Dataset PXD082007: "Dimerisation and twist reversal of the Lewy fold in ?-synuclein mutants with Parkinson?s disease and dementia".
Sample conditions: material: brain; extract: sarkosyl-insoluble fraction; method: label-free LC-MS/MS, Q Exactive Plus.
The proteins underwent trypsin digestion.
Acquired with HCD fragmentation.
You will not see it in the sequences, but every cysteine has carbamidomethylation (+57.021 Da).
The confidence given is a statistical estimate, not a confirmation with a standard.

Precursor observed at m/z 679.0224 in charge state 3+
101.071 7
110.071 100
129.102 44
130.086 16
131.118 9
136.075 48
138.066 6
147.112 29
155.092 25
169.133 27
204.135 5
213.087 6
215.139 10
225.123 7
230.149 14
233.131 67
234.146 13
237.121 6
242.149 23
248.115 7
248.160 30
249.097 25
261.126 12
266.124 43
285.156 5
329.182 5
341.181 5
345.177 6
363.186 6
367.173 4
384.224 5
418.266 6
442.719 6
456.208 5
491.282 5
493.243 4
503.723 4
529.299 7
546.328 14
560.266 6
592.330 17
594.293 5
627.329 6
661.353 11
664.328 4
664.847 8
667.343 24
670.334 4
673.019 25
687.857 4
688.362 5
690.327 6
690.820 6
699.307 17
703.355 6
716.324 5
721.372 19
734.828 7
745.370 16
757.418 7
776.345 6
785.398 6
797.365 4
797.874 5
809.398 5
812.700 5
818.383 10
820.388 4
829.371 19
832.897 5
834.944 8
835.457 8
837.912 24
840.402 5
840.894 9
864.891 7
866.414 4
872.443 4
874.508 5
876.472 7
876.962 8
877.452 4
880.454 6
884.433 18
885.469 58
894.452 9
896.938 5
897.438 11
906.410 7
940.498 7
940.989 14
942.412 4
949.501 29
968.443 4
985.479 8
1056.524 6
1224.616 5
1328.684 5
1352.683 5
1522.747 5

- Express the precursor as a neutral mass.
  It comes to 2034.045 Da, via (m/z − 1.00728) × 3.

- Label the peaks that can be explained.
  * 147.112 = y(1)+ +K
* 248.160 = y(2)+ +T
* 418.266 = y(4)+ +GL
* 546.328 = y(5)+ +Q
* 661.353 = y(6)+ +D
* 1328.684 = y(12)+
* 664.847 = y(12)++
* 721.372 = y(13)++ +L
* 834.944 = y(15)++ +VQ
* 885.469 = y(16)++ +T
* 949.501 = y(17)++ +Q
* 266.124 = b(2)+ +HQ
* 367.173 = b(3)+ +T
* 594.293 = b(5)+ +VQ
* 687.857 = b(12)++
* 745.370 = b(13)++ +D
* 809.398 = b(14)++ +Q
* 837.912 = b(15)++ +G
* 894.452 = b(16)++ +L
* 129.102 = y(1)-H2O+
* 130.086 = y(1)-NH3+
* 230.149 = y(2)-H2O+
* 529.299 = y(5)-NH3+
* 872.443 = y(8)-NH3+
* 876.472 = y(16)-H2O++
* 876.962 = y(16)-NH3++
* 940.498 = y(17)-H2O++
* 940.989 = y(17)-NH3++
* 248.115 = b(2)-H2O+
* 249.097 = b(2)-NH3+
* 673.019 = prec-H2O+++
* 215.139 = int. LT
* 242.149 = int. QL
* 329.182 = int. QTV
* 101.071 = immonium Q
* 110.071 = immonium H
* 688.362 = b(12)++ M+1

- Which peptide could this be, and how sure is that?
  HQTVQLPREGLDDQGLTK - 0.99